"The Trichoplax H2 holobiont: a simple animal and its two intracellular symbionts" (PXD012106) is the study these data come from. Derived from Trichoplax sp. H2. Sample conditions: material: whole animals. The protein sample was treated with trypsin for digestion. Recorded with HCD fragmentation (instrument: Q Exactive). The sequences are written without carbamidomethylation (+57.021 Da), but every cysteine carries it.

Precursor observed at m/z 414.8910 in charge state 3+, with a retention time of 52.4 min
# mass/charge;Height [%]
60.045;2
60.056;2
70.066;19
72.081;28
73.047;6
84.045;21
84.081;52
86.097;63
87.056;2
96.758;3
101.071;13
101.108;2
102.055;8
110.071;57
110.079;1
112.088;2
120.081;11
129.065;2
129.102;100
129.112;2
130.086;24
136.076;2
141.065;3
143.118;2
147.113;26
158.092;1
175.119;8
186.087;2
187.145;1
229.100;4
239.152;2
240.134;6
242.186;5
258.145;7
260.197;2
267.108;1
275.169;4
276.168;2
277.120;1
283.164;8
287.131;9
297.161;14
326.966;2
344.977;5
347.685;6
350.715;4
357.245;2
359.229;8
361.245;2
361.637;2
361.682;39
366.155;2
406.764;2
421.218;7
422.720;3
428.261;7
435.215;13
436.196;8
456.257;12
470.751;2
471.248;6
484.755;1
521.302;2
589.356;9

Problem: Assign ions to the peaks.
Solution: 147.113 = y1, 275.169 = y2, 521.302 = y4, 456.257 = b4, 297.161 = b5^2, 361.682 = b6^2, 435.215 = b7^2, 484.755 = b8^2, 129.102 = y1-H2O, 130.086 = y1-NH3, 258.145 = y2-NH3, 470.751 = y8-NH3^2, 129.112 = a1, 428.261 = a4, 267.108 = int. HE, 277.120 = int. EF, 72.081 = immonium V, 84.045 = immonium E-H2O, 84.081 = immonium K-NH3, 86.097 = immonium L/I, 101.071 = immonium Q, 101.108 = immonium K, 102.055 = immonium E, 110.071 = immonium H, 112.088 = immonium R-NH3, 120.081 = immonium F

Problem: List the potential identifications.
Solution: REGLHEFVQK - confident

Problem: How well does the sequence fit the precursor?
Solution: We calculate m/z 414.8912, so the error is -0.4 ppm.

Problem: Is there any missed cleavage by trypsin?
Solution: 1 found, after R1.